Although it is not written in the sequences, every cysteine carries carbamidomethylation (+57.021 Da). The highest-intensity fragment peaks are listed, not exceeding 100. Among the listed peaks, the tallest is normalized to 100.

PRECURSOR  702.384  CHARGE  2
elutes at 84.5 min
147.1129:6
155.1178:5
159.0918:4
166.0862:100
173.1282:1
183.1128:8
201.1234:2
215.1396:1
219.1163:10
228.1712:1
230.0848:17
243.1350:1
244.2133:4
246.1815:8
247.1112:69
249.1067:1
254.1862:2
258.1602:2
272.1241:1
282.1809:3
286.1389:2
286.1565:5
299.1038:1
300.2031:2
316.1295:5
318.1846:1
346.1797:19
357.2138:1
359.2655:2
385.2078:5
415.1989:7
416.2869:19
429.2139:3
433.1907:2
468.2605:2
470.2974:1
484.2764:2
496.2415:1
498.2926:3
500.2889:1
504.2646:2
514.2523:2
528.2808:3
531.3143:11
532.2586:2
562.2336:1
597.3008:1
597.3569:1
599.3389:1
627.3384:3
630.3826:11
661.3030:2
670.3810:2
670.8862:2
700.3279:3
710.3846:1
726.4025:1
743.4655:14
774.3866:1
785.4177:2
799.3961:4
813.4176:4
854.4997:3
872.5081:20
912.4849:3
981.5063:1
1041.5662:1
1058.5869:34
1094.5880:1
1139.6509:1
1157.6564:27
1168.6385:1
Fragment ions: 147.1129 = y1 +K, 246.1815 = y2 +V, 359.2655 = y3 +L, 416.2869 = y4 +G, 531.3143 = y5 +D, 630.3826 = y6 +V, 743.4655 = y7 +I, 872.5081 = y8 +E, 1058.5869 = y9 +W, 1157.6564 = y10 +V, 247.1112 = b2 +VM(ox), 346.1797 = b3 +V, 532.2586 = b4 +W, 661.3030 = b5 +E, 774.3866 = b6 +I, 228.1712 = y2-H2O, 854.4997 = y8-H2O, 1041.5662 = y9-NH3, 1139.6509 = y10-H2O, 183.1128 = b2-CH4SO, 282.1809 = b3-CH4SO, 468.2605 = b4-CH4SO, 514.2523 = b4-H2O, 597.3008 = b5-CH4SO, 710.3846 = b6-CH4SO, 981.5063 = b9-CH4SO, 1094.5880 = b10-CH4SO, 219.1163 = a2, 318.1846 = a3, 504.2646 = a4, 670.3810 = p-CH4SO++, 215.1396 = internal EI-CO, 243.1350 = internal EI, 258.1602 = internal VW-CO, 272.1241 = internal VDG, 286.1389 = internal DGL, 286.1565 = internal VW, 316.1295 = internal WE, 385.2078 = internal IVDG, 415.1989 = internal VWE, 429.2139 = internal WEI, 433.1907 = internal M(ox)VW, 528.2808 = internal VWEI, 562.2336 = internal M(ox)VWE, 159.0918 = imm. W, 670.8862 = p-CH4SO++ M+1
Interpretation: VM(ox)VWEIVDGLVK (prob. 0.99)
PTMs: oxidation on M2
Formula: C65H106N14O18S
Calculated mass: 1402.7530 Da
Explained intensity: 66%
Bond coverage: 10 of 11
Order taken from the database: V1-M2

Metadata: Derived from Entamoeba histolytica HM-1:IMSS. Recorded for this sample: strain: HM-1:IMSS; material: trophozoites; genotype: HA-EhRacM overexpression; treatment: DSP crosslinking; medium: BIS medium; extract: anti-HA co-immunoprecipitation eluate. Enzyme used for proteolysis: trypsin. Mass spectrometer used: Orbitrap Fusion Lumos.